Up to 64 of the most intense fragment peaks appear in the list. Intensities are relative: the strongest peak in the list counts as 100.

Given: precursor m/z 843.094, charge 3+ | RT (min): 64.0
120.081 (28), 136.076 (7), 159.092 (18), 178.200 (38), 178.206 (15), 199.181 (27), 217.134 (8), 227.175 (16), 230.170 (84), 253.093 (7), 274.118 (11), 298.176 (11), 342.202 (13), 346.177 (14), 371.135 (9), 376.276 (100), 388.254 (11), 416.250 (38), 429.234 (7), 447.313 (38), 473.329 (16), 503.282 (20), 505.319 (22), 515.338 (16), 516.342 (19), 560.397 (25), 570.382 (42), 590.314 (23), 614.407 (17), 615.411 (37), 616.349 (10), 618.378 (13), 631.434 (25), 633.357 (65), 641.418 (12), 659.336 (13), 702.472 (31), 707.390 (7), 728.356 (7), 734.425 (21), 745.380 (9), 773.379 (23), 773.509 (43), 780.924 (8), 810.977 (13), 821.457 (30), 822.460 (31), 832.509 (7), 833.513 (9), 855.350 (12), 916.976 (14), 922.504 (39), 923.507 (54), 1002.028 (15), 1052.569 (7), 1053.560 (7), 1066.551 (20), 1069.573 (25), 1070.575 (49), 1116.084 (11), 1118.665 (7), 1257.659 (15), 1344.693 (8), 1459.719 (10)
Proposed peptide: [TMT6plex]-WSSC[Trioxidation]NIFSTQDHAAAAIAK[TMT6plex]
Assignment confidence: highly likely, 85%
Modifications: a TMT 6/10/11-plex tag on the N-terminus, trioxidation on C4 and a TMT 6/10/11-plex tag on K19 | Chemical formula: C104[13C]8H173N27[15N]2O35S | Matched intensity: 36% | Cleavages seen: 10 of 18 | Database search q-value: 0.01 | Order not fixed by the main ion series: C4-N5, I6-A13
Matched peaks: Imm-F = 120.081; Imm-W = 159.092; whole tag = 230.170; y(1) = 376.276; a(1) = 388.254; b(1) = 416.250; y(2) = 447.313; b(2) = 503.282; y(3) = 560.397; b(3) = 590.314; y(4)-NH3 = 614.407; y(4) = 631.434; y(5) = 702.472; y(6) = 773.509; b(5) = 855.350

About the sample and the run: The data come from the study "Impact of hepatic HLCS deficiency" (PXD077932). The sample was taken from Mus musculus. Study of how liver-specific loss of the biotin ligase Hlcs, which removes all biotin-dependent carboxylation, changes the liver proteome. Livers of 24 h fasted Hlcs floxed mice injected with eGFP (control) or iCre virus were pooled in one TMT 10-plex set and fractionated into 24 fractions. Sample conditions: run type: fraction series; material: liver; genotype: Hlcs floxed; time: 24 h fasted; tmt mix: eGFP-injected control and iCre-injected Hlcs liver knockout; fraction: 7. Digested with trypsin. The fragmentation method was HCD, and the measurements were made on Orbitrap Fusion Lumos.